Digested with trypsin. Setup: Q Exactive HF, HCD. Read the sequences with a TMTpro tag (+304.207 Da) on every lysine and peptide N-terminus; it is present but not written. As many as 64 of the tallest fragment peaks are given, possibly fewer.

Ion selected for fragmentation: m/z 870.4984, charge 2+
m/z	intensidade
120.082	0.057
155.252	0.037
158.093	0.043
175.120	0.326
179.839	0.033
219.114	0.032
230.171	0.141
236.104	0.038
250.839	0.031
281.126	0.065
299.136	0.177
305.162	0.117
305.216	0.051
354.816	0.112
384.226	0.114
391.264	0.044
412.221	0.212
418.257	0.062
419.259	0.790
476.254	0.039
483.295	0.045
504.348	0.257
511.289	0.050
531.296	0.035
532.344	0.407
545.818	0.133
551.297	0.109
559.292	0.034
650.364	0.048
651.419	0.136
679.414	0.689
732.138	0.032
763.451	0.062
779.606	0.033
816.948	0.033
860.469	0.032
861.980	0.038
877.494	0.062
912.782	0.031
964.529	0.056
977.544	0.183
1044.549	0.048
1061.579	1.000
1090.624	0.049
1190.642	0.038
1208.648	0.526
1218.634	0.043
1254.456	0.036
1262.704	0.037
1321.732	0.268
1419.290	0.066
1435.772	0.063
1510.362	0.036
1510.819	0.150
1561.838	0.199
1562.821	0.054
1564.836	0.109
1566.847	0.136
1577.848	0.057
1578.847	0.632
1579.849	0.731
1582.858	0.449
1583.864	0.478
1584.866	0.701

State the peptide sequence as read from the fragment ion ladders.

The neutral mass is 1738.982 Da for the 2+ precursor at m/z 870.4984.

y series read C-terminus first; origin at water plus a proton (19.018):
y1 175.120: +156.102 = R
y? 551.297: +376.177 = an unresolved gap
y? 650.364: +99.067 = V
y? 763.451: +113.087 = L/I
y? 877.494: +114.043 = N
y? 964.529: +87.035 = S
y? 1061.579: +97.050 = P
y? 1208.648: +147.069 = F
y? 1321.732: +113.084 = L/I
Last y -> MH+ (whole peptide): 418.26 = N with the terminal +304.21

Beginning at a proton (1.007), read the b ions from the N-terminus:
b1 419.259: +418.252 = N with the terminal +304.21
b2 532.344: +113.085 = L/I
b3 679.414: +147.070 = F
b? 977.544: +298.130 = an unresolved gap
b? 1090.624: +113.080 = L/I

From these steps alone: NLFPSNLV<376.177>R. L stands for leucine or isoleucine, which have the same mass.

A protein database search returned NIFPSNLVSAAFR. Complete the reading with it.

SAAF accounts for the 376.177 gap (calc. 376.175).
The whole peptide comes to 1738.969 Da, against 1738.982 measured.

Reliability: 99%
Annotated peaks: 1061.579 is y10 | 419.259 is b1 | 679.414 is b3 | 1208.648 is y11 | 532.344 is b2 | 175.120 is y1 | 1321.732 is y12 | 504.348 is a2 | 412.221 is int PSNL | 977.544 is b6 | 299.136 is int PSN | 651.419 is a3 | 305.162 is y2-NH3 | 551.297 is y5 | 281.126 is int PSN-H2O | 877.494 is y8 | 763.451 is y7 | 120.082 is immonium F | 964.529 is y9 | 305.216 is whole tag | 511.289 is int PSNLV | 1090.624 is b7 | 650.364 is y6 | 1044.549 is y10-NH3 | 391.264 is a1 | 158.093 is y1-NH3 | 1190.642 is y11-H2O | 861.980 is p-NH3^2 | 531.296 is y10^2 | 219.114 is int AF | 860.469 is y8-NH3